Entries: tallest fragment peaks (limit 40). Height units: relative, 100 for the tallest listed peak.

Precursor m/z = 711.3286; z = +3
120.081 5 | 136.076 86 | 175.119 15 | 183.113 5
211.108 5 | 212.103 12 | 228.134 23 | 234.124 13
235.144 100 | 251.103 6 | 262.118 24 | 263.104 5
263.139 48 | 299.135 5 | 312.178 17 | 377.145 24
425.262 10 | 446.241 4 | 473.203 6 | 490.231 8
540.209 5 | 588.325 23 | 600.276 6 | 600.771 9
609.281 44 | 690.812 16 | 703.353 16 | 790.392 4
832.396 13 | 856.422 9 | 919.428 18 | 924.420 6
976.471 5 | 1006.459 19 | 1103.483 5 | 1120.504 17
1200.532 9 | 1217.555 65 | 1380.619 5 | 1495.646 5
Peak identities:
- y1 +R, 175.119
- y2 +H, 312.178
- y3 +I, 425.262
- y4 +Y, 588.325
- y5 +D, 703.353
- y6 +E, 832.396
- y7 +S, 919.428
- y8 +S, 1006.459
- y9 +N, 1120.504
- y10 +P, 1217.555
- y10(2+), 609.281
- y11 +Y, 1380.619
- y11(2+), 690.812
- y12 +D, 1495.646
- b2 +YV, 263.139
- y9-17, 1103.483
- y10-17, 1200.532
- y10-18(2+), 600.276
- y10-17(2+), 600.771
- a2, 235.144
- internal PN, 212.103
- internal IN, 228.134
- internal NF-28, 234.124
- internal NF, 262.118
- internal FD, 263.104
- internal PNS, 299.135
- internal NFD, 377.145
- internal INFD, 490.231
- internal NFDY, 540.209
- imm(F), 120.081
- imm(Y), 136.076
What it could be: {"YVINFDYPNSSEDYIHR": "99%"}
Theoretical neutral mass: 2130.9647 Da | Intensity explained: 93%

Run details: Digest: trypsin. The mass spectrometer used for acquisition was Orbitrap Fusion.